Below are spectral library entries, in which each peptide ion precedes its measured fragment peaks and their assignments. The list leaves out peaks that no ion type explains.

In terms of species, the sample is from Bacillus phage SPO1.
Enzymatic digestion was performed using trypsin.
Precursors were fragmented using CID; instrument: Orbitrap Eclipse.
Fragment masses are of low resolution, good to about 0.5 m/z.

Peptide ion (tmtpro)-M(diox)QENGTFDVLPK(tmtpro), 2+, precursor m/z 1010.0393
451.11	10	y(1)
452.26	2	y(1) M+1
468.00	3	b(1)
530.16	2	y(2)-H2O
548.16	100	y(2)
549.21	15	y(2) M+1
596.10	3	b(2)
661.08	15	y(3)
662.15	2	y(3) M+1
725.00	6	b(3)
760.40	18	y(4)
839.00	6	b(4)
839.96	3	b(4) M+1
875.36	7	y(5)
896.21	3	b(5)
979.11	2	b(6)-H2O
1000.96	3	p-H2O++
1126.25	3	b(7)-H2O
1144.44	8	b(7)
1180.24	2	y(8)
1242.10	2	b(8)-NH3
1243.06	2	b(8)-NH3 M+1
1259.20	35	b(8)
1260.17	14	b(8) M+1
1294.26	3	y(9)
1295.11	2	y(9) M+1
1341.19	3	b(9)-NH3
1358.27	31	b(9)
1359.20	17	b(9) M+1
1453.25	4	b(10)-H2O
1454.19	6	b(10)-NH3
1455.18	3	b(10)-NH3 M+1
1471.32	87	b(10)
1472.40	53	b(10) M+1
Assignment confidence: 90%

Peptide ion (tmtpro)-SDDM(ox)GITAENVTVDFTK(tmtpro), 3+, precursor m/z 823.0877
451.12	62	y(1)
452.06	17	y(1) M+1
508.20	30	y(6)++
552.24	39	y(2)
621.99	8	b(3)
668.69	14	b(10)-H2O++
699.21	7	y(3)
727.47	100	b(11)++
778.09	16	b(12)++
796.34	17	y(4)-H2O
797.44	7	y(4)-H2O M+1
814.16	22	y(4)
884.73	12	b(14)++
913.32	7	y(5)
939.12	18	b(6)
958.33	14	b(15)++
980.88	23	y(15)++
1008.89	37	b(16)++
1014.22	8	y(6)
Assignment confidence: 99%

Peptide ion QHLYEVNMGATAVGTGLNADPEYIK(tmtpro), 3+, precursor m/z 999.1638
451.23	53	y(1)
452.18	10	y(1) M+1
477.52	59	y(5)++
564.10	27	y(2)
565.14	9	y(2) M+1
753.03	14	b(6)-NH3
786.97	7	b(15)++
791.30	100	y(12)++
806.32	9	b(16)-H2O++
841.24	31	y(13)++
876.07	9	y(14)++
919.86	8	b(18)-H2O++
927.13	21	y(15)++
953.17	50	y(5)
964.64	49	b(19)++
1021.89	22	b(20)++
1068.27	23	y(6)
1069.46	8	y(6) M+1
1070.81	9	b(21)++
1113.39	11	y(19)++
1143.08	14	b(10)
1216.54	30	b(23)++
1273.44	66	b(24)++
1414.21	52	b(13)
1415.18	46	b(13) M+1
Assignment confidence: 90%